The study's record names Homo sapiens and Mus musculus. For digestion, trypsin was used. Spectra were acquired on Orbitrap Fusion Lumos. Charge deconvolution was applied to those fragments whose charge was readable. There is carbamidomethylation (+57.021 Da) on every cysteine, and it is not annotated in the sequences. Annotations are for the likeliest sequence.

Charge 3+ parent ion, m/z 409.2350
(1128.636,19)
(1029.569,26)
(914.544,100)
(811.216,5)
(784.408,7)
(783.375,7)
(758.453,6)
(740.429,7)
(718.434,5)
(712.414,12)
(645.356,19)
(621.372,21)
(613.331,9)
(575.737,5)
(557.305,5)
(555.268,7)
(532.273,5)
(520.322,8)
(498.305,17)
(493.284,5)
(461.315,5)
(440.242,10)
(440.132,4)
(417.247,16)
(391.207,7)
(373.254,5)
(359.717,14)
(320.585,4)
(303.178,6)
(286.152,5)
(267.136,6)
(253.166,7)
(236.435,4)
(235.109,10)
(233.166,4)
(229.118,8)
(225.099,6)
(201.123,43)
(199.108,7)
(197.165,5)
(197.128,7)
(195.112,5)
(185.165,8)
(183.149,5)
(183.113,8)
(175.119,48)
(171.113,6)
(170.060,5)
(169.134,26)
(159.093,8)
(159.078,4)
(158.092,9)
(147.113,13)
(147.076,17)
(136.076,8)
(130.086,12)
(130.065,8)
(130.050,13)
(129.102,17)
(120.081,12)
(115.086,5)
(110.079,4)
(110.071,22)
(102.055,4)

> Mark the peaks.
m/z 914.544: y7
m/z 175.119: y1
m/z 169.134: a2
m/z 1029.569: y8
m/z 1128.636: y9
m/z 645.356: y5
m/z 498.305: internal-DLRL
m/z 417.247: y3
m/z 158.092: y1-NH3
m/z 197.128: b2
m/z 532.273: y4
m/z 286.152: y2-H2O
m/z 102.055: immonium E

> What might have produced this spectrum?
1) PVDLRLDIER 0.99